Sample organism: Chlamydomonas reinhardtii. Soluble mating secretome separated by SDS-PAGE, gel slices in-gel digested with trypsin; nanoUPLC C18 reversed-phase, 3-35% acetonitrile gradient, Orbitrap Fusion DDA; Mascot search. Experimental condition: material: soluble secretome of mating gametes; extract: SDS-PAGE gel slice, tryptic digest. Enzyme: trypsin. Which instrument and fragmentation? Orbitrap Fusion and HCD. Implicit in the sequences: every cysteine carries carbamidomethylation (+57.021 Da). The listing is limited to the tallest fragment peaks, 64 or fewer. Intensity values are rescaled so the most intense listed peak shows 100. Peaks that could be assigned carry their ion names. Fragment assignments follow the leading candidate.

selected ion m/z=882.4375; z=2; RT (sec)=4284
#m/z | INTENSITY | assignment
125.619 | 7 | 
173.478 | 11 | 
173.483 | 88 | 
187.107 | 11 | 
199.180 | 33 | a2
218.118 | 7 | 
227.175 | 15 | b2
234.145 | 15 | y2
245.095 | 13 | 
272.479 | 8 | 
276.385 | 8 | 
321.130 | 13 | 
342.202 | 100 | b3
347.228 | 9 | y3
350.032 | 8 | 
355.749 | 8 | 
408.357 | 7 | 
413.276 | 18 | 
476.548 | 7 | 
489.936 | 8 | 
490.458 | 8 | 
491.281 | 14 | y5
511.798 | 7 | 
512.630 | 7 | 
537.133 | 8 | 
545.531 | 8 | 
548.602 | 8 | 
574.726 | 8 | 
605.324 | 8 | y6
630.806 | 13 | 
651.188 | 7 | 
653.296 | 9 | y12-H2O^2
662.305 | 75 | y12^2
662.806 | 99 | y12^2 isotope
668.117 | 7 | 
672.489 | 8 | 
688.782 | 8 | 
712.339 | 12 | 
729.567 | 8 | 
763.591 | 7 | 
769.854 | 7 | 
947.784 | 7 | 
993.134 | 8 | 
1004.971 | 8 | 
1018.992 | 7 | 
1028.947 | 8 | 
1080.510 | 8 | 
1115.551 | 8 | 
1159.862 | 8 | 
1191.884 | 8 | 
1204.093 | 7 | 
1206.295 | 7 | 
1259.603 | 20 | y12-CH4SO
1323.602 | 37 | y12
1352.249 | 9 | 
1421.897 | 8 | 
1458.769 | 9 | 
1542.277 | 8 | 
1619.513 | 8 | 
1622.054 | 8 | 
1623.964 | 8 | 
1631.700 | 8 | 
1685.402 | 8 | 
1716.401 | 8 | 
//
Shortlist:
1. LIDVPM(ox)SNCINSGISK | highly likely, 90%
Precursor error: +0.6 ppm; From protein: Glucose-1-phosphate adenylyltransferase (CHLRE_13g567950v5, A0A2K3CZF3); Protein's organism: Chlamydomonas reinhardtii; Measured neutral mass: 1762.860 Da; Order taken from the database: P5-I10, S12-G13, S15-K16